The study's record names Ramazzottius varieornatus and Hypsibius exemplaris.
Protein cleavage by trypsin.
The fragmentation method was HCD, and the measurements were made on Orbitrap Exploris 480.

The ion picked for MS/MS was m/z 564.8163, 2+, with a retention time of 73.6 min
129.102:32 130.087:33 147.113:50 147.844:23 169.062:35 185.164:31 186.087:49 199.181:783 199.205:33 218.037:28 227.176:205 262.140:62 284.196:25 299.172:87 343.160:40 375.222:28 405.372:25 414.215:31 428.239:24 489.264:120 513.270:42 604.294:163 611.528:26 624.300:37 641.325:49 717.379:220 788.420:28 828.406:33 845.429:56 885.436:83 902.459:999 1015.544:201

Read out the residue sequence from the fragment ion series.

The precursor m/z of 564.8163 at charge 2+ translates to a neutral mass of 1127.618 Da.

y ions: C-terminus first, starting mass water plus a proton (19.018):
y1 147.113: +128.095 = K
y2 262.140: +115.027 = D
y3 375.222: +113.082 = L/I
y4 489.264: +114.042 = N
y5 604.294: +115.030 = D
y6 717.379: +113.085 = L/I
y8 902.459: +185.080 = maybe A + N, or G + Q; order not shown
y9 1015.544: +113.085 = L/I
The gap from the last y ion to the whole peptide (MH+) is 113.08, which corresponds to L/I

b ions, from the N-terminus, starting at a proton (1.007):
b2 227.176: +226.169 = perhaps L/I + L/I
b3 284.196: +57.020 = G

b 284.196 plus y 717.379 differs from the neutral mass plus two protons by 128.06 = Q

So the match is LLGQLDNLDK, and its mass works out to 1127.619 Da. Telling L from I takes more than these masses.

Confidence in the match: 0.99
Peak assignments: 147.113 = y1; 262.140 = y2; 375.222 = y3; 489.264 = y4; 604.294 = y5; 717.379 = y6; 902.459 = y8; 1015.544 = y9; 227.176 = b2; 284.196 = b3; 129.102 = y1-H2O; 130.087 = y1-NH3; 828.406 = y7-NH3; 414.215 = y7-H2O 2+; 885.436 = y8-NH3; 199.181 = a2; 186.087 = int(GQ); 299.172 = int(LGQ); 343.160 = int(LDN)